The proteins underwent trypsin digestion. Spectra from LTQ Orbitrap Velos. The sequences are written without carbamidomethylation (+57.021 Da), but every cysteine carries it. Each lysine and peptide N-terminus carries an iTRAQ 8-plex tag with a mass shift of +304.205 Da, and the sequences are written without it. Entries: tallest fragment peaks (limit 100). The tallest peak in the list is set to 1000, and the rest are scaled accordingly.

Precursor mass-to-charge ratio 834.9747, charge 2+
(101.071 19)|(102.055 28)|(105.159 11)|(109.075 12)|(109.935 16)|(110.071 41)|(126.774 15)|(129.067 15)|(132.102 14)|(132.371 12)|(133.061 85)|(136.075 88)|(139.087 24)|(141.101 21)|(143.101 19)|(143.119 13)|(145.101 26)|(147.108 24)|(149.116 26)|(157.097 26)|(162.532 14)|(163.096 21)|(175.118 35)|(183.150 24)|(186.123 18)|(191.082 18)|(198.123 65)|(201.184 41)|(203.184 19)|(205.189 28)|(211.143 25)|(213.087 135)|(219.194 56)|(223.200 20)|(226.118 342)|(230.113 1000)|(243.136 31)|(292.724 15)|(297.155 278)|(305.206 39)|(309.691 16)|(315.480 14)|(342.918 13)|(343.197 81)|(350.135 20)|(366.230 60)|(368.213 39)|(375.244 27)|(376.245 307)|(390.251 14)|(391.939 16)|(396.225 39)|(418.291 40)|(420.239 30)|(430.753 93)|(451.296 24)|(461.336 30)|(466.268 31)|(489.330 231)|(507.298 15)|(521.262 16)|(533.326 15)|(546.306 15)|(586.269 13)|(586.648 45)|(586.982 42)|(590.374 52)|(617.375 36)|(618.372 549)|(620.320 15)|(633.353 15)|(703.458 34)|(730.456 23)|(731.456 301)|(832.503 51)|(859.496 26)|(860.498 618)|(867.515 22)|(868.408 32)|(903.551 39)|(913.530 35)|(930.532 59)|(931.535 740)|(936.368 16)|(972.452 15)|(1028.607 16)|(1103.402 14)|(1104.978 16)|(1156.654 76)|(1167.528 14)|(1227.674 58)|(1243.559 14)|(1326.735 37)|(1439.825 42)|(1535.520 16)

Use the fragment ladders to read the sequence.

Precursor m/z 834.9747 at 2+ works out to 1667.935 Da neutral mass.

Starting from water plus a proton (19.018), the y series reads from the C-terminus:
y1 133.061: +114.043 = N
y2 230.113: +97.052 = P
y3 343.197: +113.084 = L/I
Delta mass, final y ion to intact peptide (MH+): 1325.75 = residues left unassigned

From the N-terminus, the b series, with one proton (1.007) as its origin:
b1 376.245: +375.238 = A with the terminal +304.21
b2 489.330: +113.085 = L/I
b3 618.372: +129.042 = E
b4 731.456: +113.084 = L/I
b5 860.498: +129.042 = E
b6 931.535: +71.037 = A
b7 1028.607: +97.072 = P
b8 1156.654: +128.047 = Q
b9 1227.674: +71.020 = A
b10 1326.735: +99.061 = V
b11 1439.825: +113.090 = L/I
From the final b ion to the whole peptide (MH+ minus water): 211.11 = a gap that could be N + P

With a calculated mass of 1667.940 Da, AIEIEAPQAVLPN is the matched peptide. The steps do not tell L from I, so the letters chosen there are not shown by the ladders.

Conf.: almost certain
Fragment matches:
* 101.071 = imm. Q
* 102.055 = imm. E
* 133.061 = y1
* 183.150 = int LP-CO
* 198.123 = int PQ-CO
* 211.143 = int LP
* 213.087 = y2-NH3
* 226.118 = int PQ
* 230.113 = y2
* 297.155 = int APQ
* 343.197 = y3
* 376.245 = b1
* 396.225 = int PQAV
* 461.336 = a2
* 489.330 = b2
* 590.374 = a3
* 618.372 = b3
* 703.458 = a4
* 731.456 = b4
* 832.503 = a5
* 860.498 = b5
* 913.530 = b6-H2O
* 931.535 = b6
* 1028.607 = b7
* 1156.654 = b8
* 1227.674 = b9
* 1326.735 = b10
* 1439.825 = b11